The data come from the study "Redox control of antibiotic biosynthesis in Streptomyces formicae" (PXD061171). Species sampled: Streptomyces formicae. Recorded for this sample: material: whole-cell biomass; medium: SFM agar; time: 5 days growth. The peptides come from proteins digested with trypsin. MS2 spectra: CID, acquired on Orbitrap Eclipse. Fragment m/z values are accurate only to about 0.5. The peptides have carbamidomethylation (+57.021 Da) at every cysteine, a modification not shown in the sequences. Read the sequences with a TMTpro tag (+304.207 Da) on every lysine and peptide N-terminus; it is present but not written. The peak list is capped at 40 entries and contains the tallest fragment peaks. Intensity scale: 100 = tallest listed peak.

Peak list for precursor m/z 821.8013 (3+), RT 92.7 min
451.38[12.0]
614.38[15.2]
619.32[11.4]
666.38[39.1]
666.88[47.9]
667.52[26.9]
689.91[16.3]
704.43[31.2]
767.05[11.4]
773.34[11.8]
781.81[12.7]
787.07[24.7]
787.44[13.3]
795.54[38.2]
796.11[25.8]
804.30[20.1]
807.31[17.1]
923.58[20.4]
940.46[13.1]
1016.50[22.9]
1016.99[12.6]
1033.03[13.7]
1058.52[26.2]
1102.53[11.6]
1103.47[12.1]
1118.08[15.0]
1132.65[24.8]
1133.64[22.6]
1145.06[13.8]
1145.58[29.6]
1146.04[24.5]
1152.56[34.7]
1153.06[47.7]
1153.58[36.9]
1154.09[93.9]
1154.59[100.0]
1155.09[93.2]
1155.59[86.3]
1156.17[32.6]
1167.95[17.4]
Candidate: QSVLTALDVLGYERPTQLR - probable, 90%
Elemental formula: C103[13C]7H184N28[15N]2O33
Monoisotopic mass: 2462.3818 Da
Matched intensity: 10%
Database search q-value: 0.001
Ion assignments: 614.38 y5, 619.32 b3, 666.38 y11(2+), 1132.65 b8, 1145.58 b18(2+)